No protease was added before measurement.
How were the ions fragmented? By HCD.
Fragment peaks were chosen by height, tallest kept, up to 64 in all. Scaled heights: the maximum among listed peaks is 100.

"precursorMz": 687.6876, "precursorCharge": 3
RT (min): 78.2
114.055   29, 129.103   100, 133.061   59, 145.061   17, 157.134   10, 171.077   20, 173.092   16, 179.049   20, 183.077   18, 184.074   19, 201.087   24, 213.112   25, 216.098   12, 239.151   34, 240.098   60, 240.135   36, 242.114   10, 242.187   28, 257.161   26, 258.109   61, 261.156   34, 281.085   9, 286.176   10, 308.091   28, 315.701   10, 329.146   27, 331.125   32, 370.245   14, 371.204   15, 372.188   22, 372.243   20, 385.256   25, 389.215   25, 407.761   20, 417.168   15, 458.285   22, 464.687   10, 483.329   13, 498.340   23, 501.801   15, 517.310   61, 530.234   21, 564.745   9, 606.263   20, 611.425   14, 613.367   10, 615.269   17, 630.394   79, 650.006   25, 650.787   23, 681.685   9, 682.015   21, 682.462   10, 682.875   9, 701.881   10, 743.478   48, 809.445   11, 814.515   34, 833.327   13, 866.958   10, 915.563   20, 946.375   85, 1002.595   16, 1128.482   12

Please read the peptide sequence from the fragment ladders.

Charge 3+ and m/z 687.6876 put the neutral mass of the precursor at 2060.041 Da.

The y ions, taken from the C-terminus, build up from water plus a proton (19.018):
y1 133.061: +114.043 = N
y2 261.156: +128.095 = K
y3 389.215: +128.059 = Q
y4 517.310: +128.095 = K
y5 630.394: +113.084 = L/I
y6 743.478: +113.084 = L/I
y7 814.515: +71.037 = A
y8 915.563: +101.048 = T
y9 1002.595: +87.032 = S
From the last y ion up to MH+: 1058.45 = an unresolved gap

b ions: N-terminus first, starting mass one proton (1.007):
b1 114.055: +113.048 = A with the terminal +42.01
b2 201.087: +87.032 = S
b3 258.109: +57.022 = G
b4 329.146: +71.037 = A
b? 946.375: +617.229 = an unresolved gap

Joining the ladders at b 946.375 and y 1002.595: 113.09 = L/I

That gives [Acetyl]-ASGA[617.229 Da]LSTALLKQKN; these steps do not settle the rest. Leu and Ile weigh the same, so both are written L.

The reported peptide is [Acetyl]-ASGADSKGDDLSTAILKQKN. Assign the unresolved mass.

Gap 617.229 -> DSKGDD (617.229)
Calculated mass 2060.039 Da; observed 2060.041 Da.

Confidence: 99%
Marked peaks:
- b1, 114.055
- y1, 133.061
- int SG, 145.061
- a2, 173.092
- b2-H2O, 183.077
- b2, 201.087
- int SGA, 216.098
- b3-H2O, 240.098
- int LK, 242.187
- int KQ, 257.161
- b3, 258.109
- y2, 261.156
- int TAI, 286.176
- y5 2+, 315.701
- b4, 329.146
- int SGAD, 331.125
- int LKQ, 370.245
- y3-H2O, 371.204
- y3-NH3, 372.188
- y6 2+, 372.243
- int KQK, 385.256
- y3, 389.215
- y7 2+, 407.761
- y8 2+, 458.285
- b10-H2O 2+, 464.687
- int ILKQ, 483.329
- int LKQK, 498.340
- y9 2+, 501.801
- y4, 517.310
- b11 2+, 530.234
- b12-H2O 2+, 564.745
- y5-NH3, 613.367
- b13-H2O 2+, 615.269
- y5, 630.394
- y19 3+, 650.006
- b14-H2O 2+, 650.787
- parent-H2O 3+, 681.685
- parent-NH3 3+, 682.015
- y13 2+, 701.881
- y6, 743.478
- y15 2+, 809.445
- y7, 814.515
- y16 2+, 866.958
- y8, 915.563
- b10, 946.375
- y9, 1002.595
- b12-H2O, 1128.482